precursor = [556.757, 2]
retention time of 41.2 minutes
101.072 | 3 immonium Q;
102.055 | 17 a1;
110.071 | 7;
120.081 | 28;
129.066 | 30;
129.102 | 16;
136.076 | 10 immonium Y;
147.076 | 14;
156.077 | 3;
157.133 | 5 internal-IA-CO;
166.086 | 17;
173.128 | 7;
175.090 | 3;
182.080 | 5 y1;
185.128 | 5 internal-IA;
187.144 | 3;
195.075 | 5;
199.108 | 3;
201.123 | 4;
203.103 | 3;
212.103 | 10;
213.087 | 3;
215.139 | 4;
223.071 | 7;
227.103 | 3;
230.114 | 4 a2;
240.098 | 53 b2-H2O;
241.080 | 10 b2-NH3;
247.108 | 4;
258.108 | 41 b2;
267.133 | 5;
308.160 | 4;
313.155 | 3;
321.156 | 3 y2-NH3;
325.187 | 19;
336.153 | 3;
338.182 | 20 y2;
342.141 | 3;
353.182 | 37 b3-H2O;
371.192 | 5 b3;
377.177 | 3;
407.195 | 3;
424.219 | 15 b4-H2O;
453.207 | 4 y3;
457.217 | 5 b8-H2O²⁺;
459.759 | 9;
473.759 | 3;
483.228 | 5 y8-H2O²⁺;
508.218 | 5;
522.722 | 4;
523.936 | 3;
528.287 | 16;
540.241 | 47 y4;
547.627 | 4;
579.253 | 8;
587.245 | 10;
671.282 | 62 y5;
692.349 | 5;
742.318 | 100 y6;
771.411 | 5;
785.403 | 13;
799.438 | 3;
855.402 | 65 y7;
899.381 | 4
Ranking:
1. EQIAMSDRY: 0.99
Molecular formula: C46H73N13O17S
Monoisotopic mass: 1111.4968 Da
Matched intensity: 63%
Order taken from the database: E1-Q2

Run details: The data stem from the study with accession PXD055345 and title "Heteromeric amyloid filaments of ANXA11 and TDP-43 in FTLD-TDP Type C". Derived from Homo sapiens. Sample conditions: material: prefrontal cortex, sarkosyl-insoluble filament extract; clinical group: FTLD-TDP type C; extract: sarkosyl-insoluble, chymotrypsin digest; fraction: 1. Enzyme used for proteolysis: chymotrypsin. The instrument was Q Exactive Plus, and the fragmentation method was HCD.